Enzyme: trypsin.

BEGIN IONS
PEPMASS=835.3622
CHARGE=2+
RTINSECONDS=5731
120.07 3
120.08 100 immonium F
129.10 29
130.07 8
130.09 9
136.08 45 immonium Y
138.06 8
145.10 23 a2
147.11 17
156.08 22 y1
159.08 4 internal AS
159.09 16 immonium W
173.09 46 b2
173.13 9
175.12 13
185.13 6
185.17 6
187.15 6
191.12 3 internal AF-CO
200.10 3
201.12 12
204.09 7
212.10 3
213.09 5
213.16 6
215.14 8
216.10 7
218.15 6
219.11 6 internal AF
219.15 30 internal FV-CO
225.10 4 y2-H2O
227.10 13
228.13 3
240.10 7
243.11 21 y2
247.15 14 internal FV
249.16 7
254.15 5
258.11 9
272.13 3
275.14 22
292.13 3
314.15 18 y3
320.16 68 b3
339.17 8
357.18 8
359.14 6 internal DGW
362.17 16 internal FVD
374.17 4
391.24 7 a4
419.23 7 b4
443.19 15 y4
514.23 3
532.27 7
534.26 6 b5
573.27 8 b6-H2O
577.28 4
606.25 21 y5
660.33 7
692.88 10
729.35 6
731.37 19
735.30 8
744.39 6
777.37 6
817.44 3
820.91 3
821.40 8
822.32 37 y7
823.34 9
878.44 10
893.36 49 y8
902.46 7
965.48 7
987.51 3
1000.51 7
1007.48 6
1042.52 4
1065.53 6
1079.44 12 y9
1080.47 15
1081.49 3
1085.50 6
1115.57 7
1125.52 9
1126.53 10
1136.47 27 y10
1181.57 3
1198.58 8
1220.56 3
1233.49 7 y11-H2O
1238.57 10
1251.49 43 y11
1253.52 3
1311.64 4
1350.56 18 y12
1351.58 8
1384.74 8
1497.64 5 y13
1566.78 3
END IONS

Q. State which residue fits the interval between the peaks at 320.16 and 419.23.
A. A gap of 99.07 fits valine (V), residue mass 99.07.

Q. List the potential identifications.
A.
  TAFVDGWASEYEASH - very high

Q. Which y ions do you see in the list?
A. y1, y2, y3, y4, y5, y7, y8, y9, y10, y11, y12 and y13.

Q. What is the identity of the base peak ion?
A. m/z 120.08, ion immonium F, the immonium ion of phenylalanine.

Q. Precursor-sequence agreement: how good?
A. +2.5 ppm, based on a calculated m/z of 835.3601.